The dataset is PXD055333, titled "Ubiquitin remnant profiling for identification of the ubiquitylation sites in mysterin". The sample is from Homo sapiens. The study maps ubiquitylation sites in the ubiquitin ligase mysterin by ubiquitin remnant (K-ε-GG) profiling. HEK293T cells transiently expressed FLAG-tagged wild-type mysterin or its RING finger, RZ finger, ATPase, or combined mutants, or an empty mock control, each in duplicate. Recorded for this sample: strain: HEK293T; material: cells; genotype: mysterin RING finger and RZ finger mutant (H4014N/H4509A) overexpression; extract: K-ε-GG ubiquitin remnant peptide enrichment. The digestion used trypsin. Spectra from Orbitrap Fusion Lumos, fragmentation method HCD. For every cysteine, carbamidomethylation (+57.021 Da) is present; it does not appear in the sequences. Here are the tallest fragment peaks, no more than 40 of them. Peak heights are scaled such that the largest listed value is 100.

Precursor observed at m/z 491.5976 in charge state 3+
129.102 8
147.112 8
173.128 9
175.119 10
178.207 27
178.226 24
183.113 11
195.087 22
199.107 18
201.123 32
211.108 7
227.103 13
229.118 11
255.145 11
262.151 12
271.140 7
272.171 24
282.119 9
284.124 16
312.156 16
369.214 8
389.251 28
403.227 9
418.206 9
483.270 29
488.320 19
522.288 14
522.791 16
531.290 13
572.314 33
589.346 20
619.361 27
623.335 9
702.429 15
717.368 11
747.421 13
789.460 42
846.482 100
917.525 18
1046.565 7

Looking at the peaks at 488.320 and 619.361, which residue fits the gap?
Measured gap 131.041 versus residue mass 131.040: a match to methionine (M).

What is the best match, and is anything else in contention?
EVTPEGLQMVK[GG]K
Match confidence: 99%

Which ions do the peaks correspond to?
  572.314 y9^2+
  201.123 a2
  389.251 y2
  619.361 y4
  488.320 y3
  917.525 y7
  284.124 int PEG
  312.156 b3-H2O
  747.421 y5
  229.118 b2
  147.112 y1
  129.102 y1-H2O
  211.108 b2-H2O
  1046.565 y8

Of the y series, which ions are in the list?
y1, y2, y3, y4, y5, y7, y8 and y9.

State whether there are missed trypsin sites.
No site was missed.